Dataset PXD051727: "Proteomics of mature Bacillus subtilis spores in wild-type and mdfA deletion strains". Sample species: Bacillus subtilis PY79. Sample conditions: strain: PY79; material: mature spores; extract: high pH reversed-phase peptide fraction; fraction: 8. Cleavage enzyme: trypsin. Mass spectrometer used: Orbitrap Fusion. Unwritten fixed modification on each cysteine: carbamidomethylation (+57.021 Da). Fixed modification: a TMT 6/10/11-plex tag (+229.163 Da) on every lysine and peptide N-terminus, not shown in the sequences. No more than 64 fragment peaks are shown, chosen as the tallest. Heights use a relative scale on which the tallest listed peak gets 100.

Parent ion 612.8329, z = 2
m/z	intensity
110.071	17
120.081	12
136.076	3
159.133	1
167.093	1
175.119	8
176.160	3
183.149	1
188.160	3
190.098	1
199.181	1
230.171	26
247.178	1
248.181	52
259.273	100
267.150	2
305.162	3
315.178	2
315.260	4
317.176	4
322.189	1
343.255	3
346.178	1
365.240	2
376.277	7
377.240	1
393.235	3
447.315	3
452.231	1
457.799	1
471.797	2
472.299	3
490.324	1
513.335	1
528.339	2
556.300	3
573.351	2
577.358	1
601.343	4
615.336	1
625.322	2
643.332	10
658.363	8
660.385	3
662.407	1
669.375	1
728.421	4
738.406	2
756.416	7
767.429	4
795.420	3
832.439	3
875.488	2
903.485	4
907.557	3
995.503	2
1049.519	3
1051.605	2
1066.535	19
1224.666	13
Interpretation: YYSLFFR
Reliability: 99%
Theoretical neutral mass: 1223.6542 Da | Error: -2.4 ppm | Matched intensity: 29% | Species: Bacillus subtilis | Precursor neutral mass: 1223.651 Da
Ions assigned: 120.081 immonium F; 136.076 immonium Y; 175.119 y1; 230.171 cleaved tag; 305.162 y2-NH3; 322.189 y2; 365.240 a1; 393.235 b1; 452.231 y3-NH3; 556.300 b2; 615.336 a3; 625.322 b3-H2O; 643.332 b3; 669.375 y5; 728.421 a4; 738.406 b4-H2O; 756.416 b4; 832.439 y6; 875.488 a5; 903.485 b5; 1224.666 precursor